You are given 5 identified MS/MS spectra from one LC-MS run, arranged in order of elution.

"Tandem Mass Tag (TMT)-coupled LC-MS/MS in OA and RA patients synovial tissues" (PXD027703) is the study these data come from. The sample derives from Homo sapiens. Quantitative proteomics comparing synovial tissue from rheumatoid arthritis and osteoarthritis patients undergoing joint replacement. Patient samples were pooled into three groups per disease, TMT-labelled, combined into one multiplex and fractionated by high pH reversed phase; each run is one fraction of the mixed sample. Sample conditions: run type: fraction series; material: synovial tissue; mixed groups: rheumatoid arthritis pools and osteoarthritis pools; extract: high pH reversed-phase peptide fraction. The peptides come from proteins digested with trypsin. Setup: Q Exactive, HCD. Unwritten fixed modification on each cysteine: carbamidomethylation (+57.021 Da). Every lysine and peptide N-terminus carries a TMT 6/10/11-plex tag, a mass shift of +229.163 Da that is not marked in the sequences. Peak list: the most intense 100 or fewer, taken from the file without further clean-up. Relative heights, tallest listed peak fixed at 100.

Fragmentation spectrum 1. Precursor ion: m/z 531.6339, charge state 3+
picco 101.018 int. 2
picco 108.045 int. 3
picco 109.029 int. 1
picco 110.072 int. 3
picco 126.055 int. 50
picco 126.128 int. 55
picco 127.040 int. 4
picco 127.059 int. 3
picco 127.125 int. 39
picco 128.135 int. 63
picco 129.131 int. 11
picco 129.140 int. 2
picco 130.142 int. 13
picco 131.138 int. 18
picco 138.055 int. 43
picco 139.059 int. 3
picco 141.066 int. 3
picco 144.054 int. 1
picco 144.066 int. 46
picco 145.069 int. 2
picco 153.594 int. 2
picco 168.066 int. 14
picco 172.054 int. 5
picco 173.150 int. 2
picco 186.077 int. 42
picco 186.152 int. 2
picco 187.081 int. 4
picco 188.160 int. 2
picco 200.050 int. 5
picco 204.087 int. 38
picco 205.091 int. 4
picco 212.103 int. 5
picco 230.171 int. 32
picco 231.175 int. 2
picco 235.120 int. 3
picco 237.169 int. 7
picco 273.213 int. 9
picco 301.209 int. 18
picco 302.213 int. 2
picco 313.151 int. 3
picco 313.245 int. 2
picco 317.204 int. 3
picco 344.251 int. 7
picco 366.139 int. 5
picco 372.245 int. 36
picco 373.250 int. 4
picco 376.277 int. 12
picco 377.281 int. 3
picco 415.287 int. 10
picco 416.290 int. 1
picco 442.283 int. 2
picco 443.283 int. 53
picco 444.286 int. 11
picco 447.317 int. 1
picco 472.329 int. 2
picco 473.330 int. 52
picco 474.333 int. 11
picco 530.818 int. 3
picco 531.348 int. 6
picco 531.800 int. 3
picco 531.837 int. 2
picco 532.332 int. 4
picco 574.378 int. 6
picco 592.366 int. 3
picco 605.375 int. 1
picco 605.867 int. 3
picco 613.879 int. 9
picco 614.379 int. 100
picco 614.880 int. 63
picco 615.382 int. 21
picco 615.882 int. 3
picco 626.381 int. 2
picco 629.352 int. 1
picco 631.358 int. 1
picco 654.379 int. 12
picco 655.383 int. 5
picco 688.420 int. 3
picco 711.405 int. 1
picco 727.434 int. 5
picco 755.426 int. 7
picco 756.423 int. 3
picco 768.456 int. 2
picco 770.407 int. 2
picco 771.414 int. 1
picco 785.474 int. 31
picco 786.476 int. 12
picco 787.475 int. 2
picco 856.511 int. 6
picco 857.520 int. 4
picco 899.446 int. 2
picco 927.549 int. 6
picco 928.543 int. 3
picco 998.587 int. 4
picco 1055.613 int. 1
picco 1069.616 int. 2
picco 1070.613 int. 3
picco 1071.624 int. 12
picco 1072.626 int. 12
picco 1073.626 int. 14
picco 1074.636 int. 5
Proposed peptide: AAAPNT(+365.13)PK (highly likely, 90%)
Theoretical neutral mass: 1591.8711 Da; Bond coverage: 7 of 7; Order not fixed by the main ion series: none
Annotated peaks: 126.128 -> reporter ion | 127.125 -> reporter ion | 128.135 -> reporter ion | 129.131 -> reporter ion | 129.140 -> reporter ion | 130.142 -> reporter ion | 131.138 -> reporter ion | 138.055 -> ox HexNAc fragment | 139.059 -> ox HexNAc fragment 13C | 144.066 -> ox HexNAc fragment | 145.069 -> ox HexNAc fragment 13C | 168.066 -> ox HexNAc-2H2O | 186.077 -> ox HexNAc-H2O | 187.081 -> ox HexNAc-H2O 13C | 204.087 -> ox HexNAc | 205.091 -> ox HexNAc 13C | 212.103 -> int(PN) | 230.171 -> whole tag | 231.175 -> whole tag 13C | 237.169 -> y2++ | 273.213 -> a1+ | 301.209 -> b1+ | 302.213 -> b1+ 13C | 313.151 -> int(PNT) | 344.251 -> a2+ | 366.139 -> ox HexHexNAc | 372.245 -> b2+ | 373.250 -> b2+ 13C | 376.277 -> y1+ | 377.281 -> y1+ 13C | 415.287 -> a3+ | 416.290 -> a3+ 13C | 443.283 -> b3+ | 444.286 -> b3+ 13C | 473.330 -> y2+ | 474.333 -> y2+ 13C | 574.378 -> y3+ | 614.379 -> Y0++ | 614.880 -> Y0++ 13C | 615.382 -> Y0++ 13C2 | 615.882 -> Y0++ 13C3 | 626.381 -> a5+ | 654.379 -> b5+ | 655.383 -> b5+ 13C | 688.420 -> y4+ | 727.434 -> a6+ | 755.426 -> b6+ | 756.423 -> b6+ 13C | 785.474 -> y5+ | 786.476 -> y5+ 13C | 787.475 -> y5+ 13C2 | 856.511 -> y6+ | 857.520 -> y6+ 13C | 927.549 -> y7+

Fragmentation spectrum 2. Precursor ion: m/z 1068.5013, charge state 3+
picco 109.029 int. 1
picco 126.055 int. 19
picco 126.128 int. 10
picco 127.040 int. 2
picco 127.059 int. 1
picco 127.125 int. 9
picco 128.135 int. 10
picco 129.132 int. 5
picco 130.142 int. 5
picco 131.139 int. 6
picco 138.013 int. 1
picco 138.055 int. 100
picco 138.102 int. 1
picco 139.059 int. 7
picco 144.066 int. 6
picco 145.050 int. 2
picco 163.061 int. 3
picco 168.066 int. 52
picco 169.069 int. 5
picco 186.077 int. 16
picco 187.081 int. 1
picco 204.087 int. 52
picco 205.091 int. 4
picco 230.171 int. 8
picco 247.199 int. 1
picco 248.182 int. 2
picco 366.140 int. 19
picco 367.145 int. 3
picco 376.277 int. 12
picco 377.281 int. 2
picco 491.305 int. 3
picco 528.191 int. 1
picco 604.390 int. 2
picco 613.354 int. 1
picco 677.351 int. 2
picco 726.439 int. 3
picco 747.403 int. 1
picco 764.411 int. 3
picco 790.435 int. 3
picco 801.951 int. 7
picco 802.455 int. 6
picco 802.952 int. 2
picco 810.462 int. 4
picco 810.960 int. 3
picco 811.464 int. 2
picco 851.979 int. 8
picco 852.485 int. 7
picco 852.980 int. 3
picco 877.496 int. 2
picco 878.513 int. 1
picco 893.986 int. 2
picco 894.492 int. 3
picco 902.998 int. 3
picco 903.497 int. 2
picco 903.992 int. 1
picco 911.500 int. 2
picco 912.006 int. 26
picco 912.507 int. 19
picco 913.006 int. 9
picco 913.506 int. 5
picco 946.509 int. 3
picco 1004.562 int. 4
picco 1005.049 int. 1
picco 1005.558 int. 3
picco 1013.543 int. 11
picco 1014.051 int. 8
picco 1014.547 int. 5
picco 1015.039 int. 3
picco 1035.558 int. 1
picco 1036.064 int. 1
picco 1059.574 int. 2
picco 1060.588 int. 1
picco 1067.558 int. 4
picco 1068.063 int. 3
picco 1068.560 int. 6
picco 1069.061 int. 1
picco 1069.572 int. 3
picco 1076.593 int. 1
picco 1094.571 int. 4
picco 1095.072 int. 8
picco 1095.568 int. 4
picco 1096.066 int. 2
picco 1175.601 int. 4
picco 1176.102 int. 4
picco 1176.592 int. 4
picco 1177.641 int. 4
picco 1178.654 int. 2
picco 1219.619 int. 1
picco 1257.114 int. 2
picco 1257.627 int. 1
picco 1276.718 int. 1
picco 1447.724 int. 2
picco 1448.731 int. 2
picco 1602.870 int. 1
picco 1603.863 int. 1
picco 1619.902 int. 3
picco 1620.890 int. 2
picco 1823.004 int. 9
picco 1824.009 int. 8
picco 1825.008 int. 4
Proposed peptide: N(+1581.56)VTAQICIDK as its M+2 isotope (highly likely, 90%)
Theoretical neutral mass: 3200.4669 Da; Bond coverage: 7 of 9; Order not fixed by the main ion series: T3-Q5
Annotated peaks: 126.128 -> reporter ion | 127.125 -> reporter ion | 128.135 -> reporter ion | 129.132 -> reporter ion | 130.142 -> reporter ion | 131.139 -> reporter ion | 138.055 -> ox HexNAc fragment | 139.059 -> ox HexNAc fragment 13C | 144.066 -> ox HexNAc fragment | 168.066 -> ox HexNAc-2H2O | 169.069 -> ox HexNAc-2H2O 13C | 186.077 -> ox HexNAc-H2O | 187.081 -> ox HexNAc-H2O 13C | 204.087 -> ox HexNAc | 205.091 -> ox HexNAc 13C | 230.171 -> whole tag | 366.140 -> ox HexHexNAc | 367.145 -> ox HexHexNAc 13C | 376.277 -> y1+ | 377.281 -> y1+ 13C | 491.305 -> y2+ | 528.191 -> ox Hex2HexNAc | 604.390 -> y3+ | 764.411 -> y4+ | 810.462 -> Y0++ | 810.960 -> Y0++ 13C | 811.464 -> Y0++ 13C2 | 877.496 -> y5+ | 912.006 -> Y1++ | 912.507 -> Y1++ 13C | 913.006 -> Y1++ 13C2 | 913.506 -> Y1++ 13C3 | 1013.543 -> Y2++ | 1014.051 -> Y2++ 13C | 1014.547 -> Y2++ 13C2 | 1059.574 -> y7-NH3+ | 1094.571 -> Y3++ | 1095.072 -> Y3++ 13C | 1095.568 -> Y3++ 13C2 | 1096.066 -> Y3++ 13C3 | 1175.601 -> Y4++ | 1176.102 -> Y4++ 13C | 1177.641 -> y8+ | 1178.654 -> y8+ 13C | 1276.718 -> y9+ | 1619.902 -> Y0+ | 1823.004 -> Y1+ | 1824.009 -> Y1+ 13C | 1825.008 -> Y1+ 13C2

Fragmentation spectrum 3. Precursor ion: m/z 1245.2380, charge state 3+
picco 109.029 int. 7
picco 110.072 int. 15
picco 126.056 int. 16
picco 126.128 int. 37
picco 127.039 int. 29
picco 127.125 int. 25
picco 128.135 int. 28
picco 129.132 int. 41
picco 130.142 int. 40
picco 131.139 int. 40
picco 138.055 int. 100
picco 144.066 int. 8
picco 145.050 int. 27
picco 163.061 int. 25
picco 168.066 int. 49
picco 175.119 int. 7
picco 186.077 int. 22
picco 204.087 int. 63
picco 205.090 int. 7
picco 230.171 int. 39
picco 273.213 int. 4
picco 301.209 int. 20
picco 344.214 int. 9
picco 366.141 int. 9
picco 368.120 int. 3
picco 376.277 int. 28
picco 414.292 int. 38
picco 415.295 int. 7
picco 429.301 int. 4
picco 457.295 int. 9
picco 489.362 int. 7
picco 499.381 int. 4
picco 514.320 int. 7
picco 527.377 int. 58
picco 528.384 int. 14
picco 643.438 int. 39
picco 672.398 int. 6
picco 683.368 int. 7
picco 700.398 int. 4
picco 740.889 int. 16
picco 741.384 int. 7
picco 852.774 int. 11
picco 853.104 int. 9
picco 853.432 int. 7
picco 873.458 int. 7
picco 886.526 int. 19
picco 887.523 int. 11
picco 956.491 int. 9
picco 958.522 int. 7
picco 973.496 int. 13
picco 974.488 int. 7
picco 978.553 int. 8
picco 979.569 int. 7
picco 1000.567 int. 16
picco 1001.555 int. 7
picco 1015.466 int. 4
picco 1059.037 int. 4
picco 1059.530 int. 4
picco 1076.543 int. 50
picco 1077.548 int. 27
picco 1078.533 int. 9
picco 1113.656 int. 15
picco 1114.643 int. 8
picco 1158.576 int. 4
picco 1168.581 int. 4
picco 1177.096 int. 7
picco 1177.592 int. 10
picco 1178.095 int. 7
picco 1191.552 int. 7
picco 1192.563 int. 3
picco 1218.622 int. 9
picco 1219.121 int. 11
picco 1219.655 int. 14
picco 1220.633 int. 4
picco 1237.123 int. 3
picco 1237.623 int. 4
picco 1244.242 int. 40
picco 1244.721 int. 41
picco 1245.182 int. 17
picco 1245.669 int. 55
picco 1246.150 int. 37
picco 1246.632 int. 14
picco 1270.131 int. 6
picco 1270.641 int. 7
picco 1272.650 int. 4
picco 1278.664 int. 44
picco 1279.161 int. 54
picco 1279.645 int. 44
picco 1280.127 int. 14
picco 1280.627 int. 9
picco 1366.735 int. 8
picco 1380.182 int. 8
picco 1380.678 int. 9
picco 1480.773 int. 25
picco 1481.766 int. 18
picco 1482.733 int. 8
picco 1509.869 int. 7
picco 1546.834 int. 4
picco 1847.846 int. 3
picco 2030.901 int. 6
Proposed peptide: ALLPFDNLHDDPCLLTN(+1378.48)R as its M+2 isotope (highly likely, 90%)
Theoretical neutral mass: 3730.6856 Da; Bond coverage: 9 of 17; Order not fixed by the main ion series: P4-D6, H9-D10, P12-N17
Annotated peaks: 110.072 -> immonium H | 126.128 -> reporter ion | 127.125 -> reporter ion | 128.135 -> reporter ion | 129.132 -> reporter ion | 130.142 -> reporter ion | 131.139 -> reporter ion | 138.055 -> ox HexNAc fragment | 144.066 -> ox HexNAc fragment | 168.066 -> ox HexNAc-2H2O | 175.119 -> y1+ | 186.077 -> ox HexNAc-H2O | 204.087 -> ox HexNAc | 205.090 -> ox HexNAc 13C | 230.171 -> whole tag | 273.213 -> a1+ | 301.209 -> b1+ | 366.141 -> ox HexHexNAc | 368.120 -> int(HDD) | 414.292 -> b2+ | 415.295 -> b2+ 13C | 499.381 -> a3+ | 527.377 -> b3+ | 528.384 -> b3+ 13C | 683.368 -> b10++ | 740.889 -> b11++ | 741.384 -> b11++ 13C | 852.774 -> Y1+++ | 853.104 -> Y1+++ 13C | 853.432 -> Y1+++ 13C2 | 873.458 -> y7+ | 886.526 -> b6+ | 887.523 -> b6+ 13C | 973.496 -> b15-H2O++ | 1000.567 -> b7+ | 1113.656 -> b8+ | 1177.096 -> Y0++ | 1177.592 -> Y0++ 13C | 1178.095 -> Y0++ 13C2 | 1278.664 -> Y1++ | 1279.161 -> Y1++ 13C | 1380.182 -> Y2++ | 1380.678 -> Y2++ 13C | 1480.773 -> b11+ | 1481.766 -> b11+ 13C

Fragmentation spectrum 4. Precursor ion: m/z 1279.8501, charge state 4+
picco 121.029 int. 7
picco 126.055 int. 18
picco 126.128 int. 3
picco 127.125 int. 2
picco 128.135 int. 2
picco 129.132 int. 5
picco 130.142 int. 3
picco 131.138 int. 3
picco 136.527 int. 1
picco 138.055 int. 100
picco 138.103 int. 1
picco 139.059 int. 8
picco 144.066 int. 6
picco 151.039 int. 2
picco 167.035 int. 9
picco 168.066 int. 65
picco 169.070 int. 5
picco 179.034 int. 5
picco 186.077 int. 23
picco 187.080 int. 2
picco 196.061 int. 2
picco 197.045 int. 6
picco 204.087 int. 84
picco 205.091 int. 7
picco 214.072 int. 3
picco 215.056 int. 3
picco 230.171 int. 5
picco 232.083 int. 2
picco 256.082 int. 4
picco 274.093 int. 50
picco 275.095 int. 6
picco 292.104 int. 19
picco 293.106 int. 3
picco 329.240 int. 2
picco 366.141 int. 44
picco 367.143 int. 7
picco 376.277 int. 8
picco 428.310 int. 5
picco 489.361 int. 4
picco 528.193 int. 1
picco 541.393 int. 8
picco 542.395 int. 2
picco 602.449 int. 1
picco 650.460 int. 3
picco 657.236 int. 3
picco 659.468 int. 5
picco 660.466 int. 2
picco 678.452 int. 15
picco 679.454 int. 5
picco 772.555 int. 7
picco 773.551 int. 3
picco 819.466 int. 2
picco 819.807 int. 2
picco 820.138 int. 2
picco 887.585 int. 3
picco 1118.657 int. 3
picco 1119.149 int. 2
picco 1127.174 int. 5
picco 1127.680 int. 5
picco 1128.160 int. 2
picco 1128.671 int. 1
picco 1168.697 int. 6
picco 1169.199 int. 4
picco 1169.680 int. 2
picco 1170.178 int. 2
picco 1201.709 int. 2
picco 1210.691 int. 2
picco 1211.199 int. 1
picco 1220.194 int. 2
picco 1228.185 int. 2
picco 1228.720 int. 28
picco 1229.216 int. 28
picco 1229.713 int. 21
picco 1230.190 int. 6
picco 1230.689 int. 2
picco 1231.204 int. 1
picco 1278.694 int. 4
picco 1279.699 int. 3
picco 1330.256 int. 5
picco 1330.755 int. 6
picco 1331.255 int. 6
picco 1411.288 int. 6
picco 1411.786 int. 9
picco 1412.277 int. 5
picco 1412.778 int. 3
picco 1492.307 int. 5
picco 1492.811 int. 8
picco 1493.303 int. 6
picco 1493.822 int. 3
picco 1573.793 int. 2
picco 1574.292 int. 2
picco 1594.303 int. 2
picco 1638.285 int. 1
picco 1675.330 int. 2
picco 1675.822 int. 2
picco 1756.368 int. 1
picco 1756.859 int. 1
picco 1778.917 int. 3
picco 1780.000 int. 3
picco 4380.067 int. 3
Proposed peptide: VVLHPN(+2861.00)YSQVDIGLIK as its M+2 isotope (highly likely, 90%)
Theoretical neutral mass: 5113.3299 Da; Bond coverage: 9 of 15; Order not fixed by the main ion series: P5-V10, G13-L14
Annotated peaks: 126.128 -> reporter ion | 127.125 -> reporter ion | 128.135 -> reporter ion | 129.132 -> reporter ion | 130.142 -> reporter ion | 131.138 -> reporter ion | 138.055 -> ox HexNAc fragment | 139.059 -> ox HexNAc fragment 13C | 144.066 -> ox HexNAc fragment | 168.066 -> ox HexNAc-2H2O | 169.070 -> ox HexNAc-2H2O 13C | 186.077 -> ox HexNAc-H2O | 187.080 -> ox HexNAc-H2O 13C | 204.087 -> ox HexNAc | 205.091 -> ox HexNAc 13C | 230.171 -> whole tag | 274.093 -> ox NeuAc-H2O | 275.095 -> ox NeuAc-H2O 13C | 292.104 -> ox NeuAc | 293.106 -> ox NeuAc 13C | 329.240 -> b1+ | 366.141 -> ox HexHexNAc | 367.143 -> ox HexHexNAc 13C | 376.277 -> y1+ | 428.310 -> b2+ | 489.361 -> y2+ | 541.393 -> b3+ | 542.395 -> b3+ 13C | 650.460 -> a4+ | 657.236 -> ox HexHexNAcNeuAc | 659.468 -> y4+ | 660.466 -> y4+ 13C | 678.452 -> b4+ | 679.454 -> b4+ 13C | 772.555 -> y5+ | 887.585 -> y6+ | 1127.174 -> Y0++ | 1127.680 -> Y0++ 13C | 1228.720 -> Y1++ | 1229.216 -> Y1++ 13C | 1229.713 -> Y1++ 13C2 | 1330.256 -> Y2++ | 1330.755 -> Y2++ 13C | 1331.255 -> Y2++ 13C2 | 1411.288 -> Y3++ | 1411.786 -> Y3++ 13C | 1412.277 -> Y3++ 13C2 | 1412.778 -> Y3++ 13C3 | 1492.307 -> Y4++ | 1492.811 -> Y4++ 13C | 1493.303 -> Y4++ 13C2

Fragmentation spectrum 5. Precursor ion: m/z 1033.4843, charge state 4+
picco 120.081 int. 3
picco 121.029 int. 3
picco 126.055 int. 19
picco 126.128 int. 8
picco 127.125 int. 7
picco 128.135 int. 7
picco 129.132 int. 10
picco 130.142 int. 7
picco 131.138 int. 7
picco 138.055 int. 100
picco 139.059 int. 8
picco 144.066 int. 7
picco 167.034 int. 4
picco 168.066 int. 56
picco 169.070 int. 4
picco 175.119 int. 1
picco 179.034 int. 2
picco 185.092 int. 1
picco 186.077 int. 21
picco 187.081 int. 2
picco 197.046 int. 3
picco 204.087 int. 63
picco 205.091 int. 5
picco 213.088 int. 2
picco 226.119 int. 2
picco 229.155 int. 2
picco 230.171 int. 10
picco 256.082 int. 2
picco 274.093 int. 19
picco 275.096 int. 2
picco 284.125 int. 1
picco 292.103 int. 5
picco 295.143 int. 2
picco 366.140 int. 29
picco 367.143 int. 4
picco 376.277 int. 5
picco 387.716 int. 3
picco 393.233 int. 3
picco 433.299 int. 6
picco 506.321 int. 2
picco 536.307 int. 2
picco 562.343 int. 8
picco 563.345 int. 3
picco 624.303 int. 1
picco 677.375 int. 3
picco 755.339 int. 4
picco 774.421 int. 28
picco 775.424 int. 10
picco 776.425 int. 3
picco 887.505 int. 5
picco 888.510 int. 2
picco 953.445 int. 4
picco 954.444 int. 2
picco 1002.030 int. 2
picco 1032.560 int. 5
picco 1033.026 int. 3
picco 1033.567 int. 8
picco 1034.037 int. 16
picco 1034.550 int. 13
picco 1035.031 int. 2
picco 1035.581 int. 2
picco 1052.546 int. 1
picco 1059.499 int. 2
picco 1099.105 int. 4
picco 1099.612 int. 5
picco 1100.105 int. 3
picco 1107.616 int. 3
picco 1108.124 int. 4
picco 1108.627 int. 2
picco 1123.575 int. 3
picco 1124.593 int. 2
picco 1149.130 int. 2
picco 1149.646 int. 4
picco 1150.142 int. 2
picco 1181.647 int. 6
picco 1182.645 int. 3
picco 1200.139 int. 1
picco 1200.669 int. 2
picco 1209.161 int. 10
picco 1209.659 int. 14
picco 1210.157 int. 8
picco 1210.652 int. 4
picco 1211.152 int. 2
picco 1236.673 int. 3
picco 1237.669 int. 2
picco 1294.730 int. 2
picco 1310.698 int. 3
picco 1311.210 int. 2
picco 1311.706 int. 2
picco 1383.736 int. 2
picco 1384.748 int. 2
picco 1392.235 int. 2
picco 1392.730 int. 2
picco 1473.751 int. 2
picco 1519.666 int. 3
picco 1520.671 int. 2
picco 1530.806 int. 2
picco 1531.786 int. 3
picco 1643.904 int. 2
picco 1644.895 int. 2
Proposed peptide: YLGNATAIFFLPDEGK with an N-glycan of about 1915 Da, composition not settled, taking the precursor as the M+2 isotope peak (highly likely, 90%)
Annotated peaks: 120.081 -> immonium F | 126.128 -> reporter ion | 127.125 -> reporter ion | 128.135 -> reporter ion | 129.132 -> reporter ion | 130.142 -> reporter ion | 131.138 -> reporter ion | 138.055 -> ox HexNAc fragment | 139.059 -> ox HexNAc fragment 13C | 144.066 -> ox HexNAc fragment | 168.066 -> ox HexNAc-2H2O | 169.070 -> ox HexNAc-2H2O 13C | 185.092 -> int(PD-CO) | 186.077 -> ox HexNAc-H2O | 187.081 -> ox HexNAc-H2O 13C | 204.087 -> ox HexNAc | 205.091 -> ox HexNAc 13C | 213.088 -> int(PD) | 230.171 -> whole tag | 295.143 -> int(FF) | 366.140 -> ox HexHexNAc | 367.143 -> ox HexHexNAc 13C | 376.277 -> y1+ | 387.716 -> y5++ | 393.233 -> b1+ | 433.299 -> y2+ | 506.321 -> b2+ | 562.343 -> y3+ | 563.345 -> y3+ 13C | 677.375 -> b4+ | 774.421 -> y5+ | 775.424 -> y5+ 13C | 776.425 -> y5+ 13C2 | 887.505 -> y6+ | 888.510 -> y6+ 13C | 1107.616 -> Y0++ | 1108.124 -> Y0++ 13C | 1108.627 -> Y0++ 13C2 | 1181.647 -> y8+ | 1182.645 -> y8+ 13C | 1209.161 -> Y1++ | 1209.659 -> Y1++ 13C | 1210.157 -> Y1++ 13C2 | 1210.652 -> Y1++ 13C3 | 1294.730 -> y9+ | 1310.698 -> b10-NH3+ | 1311.706 -> b10-NH3+ 13C | 1383.736 -> Y2+Fuc++